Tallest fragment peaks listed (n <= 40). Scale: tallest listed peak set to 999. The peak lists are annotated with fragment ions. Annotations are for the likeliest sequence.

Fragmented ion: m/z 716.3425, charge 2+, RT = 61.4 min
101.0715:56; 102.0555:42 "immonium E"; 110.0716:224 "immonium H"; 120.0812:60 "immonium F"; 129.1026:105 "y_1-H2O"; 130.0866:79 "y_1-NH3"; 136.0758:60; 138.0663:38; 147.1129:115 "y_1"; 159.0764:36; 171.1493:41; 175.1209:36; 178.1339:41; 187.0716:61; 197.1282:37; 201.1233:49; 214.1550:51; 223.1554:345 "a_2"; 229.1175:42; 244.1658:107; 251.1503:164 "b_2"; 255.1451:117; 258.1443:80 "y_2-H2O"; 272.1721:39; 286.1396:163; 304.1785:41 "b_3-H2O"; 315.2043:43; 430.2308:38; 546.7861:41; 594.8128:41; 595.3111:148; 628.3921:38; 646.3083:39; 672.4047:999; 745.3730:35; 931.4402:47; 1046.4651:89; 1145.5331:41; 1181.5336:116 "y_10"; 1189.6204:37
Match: HIANIDSEEFEK
Confidence: 0.60
Observed mass: 1430.670 Da

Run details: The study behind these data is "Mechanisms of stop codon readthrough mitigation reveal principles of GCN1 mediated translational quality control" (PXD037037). The study covers Caenorhabditis elegans and Homo sapiens. The peptides come from proteins digested with trypsin. The peptide ions were fragmented by HCD; the mass spectrometer was Q Exactive HF.